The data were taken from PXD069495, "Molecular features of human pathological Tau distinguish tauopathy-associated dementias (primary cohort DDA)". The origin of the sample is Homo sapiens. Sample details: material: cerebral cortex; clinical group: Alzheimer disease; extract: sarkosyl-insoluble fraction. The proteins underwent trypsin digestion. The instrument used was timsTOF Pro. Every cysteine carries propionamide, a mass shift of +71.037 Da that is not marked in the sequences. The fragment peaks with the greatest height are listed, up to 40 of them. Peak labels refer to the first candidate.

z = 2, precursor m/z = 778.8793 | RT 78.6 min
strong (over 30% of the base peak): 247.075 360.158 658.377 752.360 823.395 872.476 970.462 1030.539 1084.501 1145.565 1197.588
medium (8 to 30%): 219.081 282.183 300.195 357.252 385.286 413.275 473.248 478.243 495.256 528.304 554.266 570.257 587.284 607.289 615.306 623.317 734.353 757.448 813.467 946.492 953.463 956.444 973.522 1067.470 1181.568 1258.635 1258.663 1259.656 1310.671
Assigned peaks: 495.26: y4, 623.32: y5, 752.36: y6, 823.40: y7, 970.46: y8, 1084.50: y9, 1197.59: y10, 1310.67: y11, 247.08: b2, 360.16: b3, 473.25: b4, 587.28: b5, 734.35: b6, 1067.47: y9-NH3, 570.26: b5-NH3, 219.08: a2
Best hit: DMILNFAEQNSFK
Probability: 99%
Mods: none
Elemental formula: C69H105N17O22S
Calculated monoisotopic mass: 1555.7341 Da
Precursor error: +6.4 ppm
Taxon: Homo sapiens
Residues whose order the peaks leave open: D1-M2, N10-K13
Probable second peptide in the scan: VSLLDGTDVSVDLPK, charge 2, m/z 779.42; its peaks: 357.25: y3, 413.28: b4, 528.30: b5, 658.38: y6, 757.45: y7, 872.48: y8, 973.52: y9, 1030.54: y10, 1145.57: y11